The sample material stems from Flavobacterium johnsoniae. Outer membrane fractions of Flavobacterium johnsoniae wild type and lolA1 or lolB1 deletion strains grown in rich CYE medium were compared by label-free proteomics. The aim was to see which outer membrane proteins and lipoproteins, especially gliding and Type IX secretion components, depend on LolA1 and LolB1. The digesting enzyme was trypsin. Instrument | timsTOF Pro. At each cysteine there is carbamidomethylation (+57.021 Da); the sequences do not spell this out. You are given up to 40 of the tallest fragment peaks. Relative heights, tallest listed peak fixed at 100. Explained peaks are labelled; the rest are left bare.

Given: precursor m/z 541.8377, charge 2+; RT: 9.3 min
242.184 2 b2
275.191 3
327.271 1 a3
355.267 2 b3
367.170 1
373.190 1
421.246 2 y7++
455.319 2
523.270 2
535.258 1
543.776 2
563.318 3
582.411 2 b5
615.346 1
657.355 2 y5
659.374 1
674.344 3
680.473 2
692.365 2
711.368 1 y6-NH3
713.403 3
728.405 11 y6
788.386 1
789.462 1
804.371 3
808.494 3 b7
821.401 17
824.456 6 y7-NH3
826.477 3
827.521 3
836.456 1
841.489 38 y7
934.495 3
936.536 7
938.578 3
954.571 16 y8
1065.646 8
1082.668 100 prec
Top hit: KILARPEQK
Match confidence: confident, 99%
Competing matches: none
Monoisotopic mass: 1081.6608 Da | Precursor mass error: +0.1 ppm | Explained intensity: 71% | Backbone bonds with an ion: 6 of 8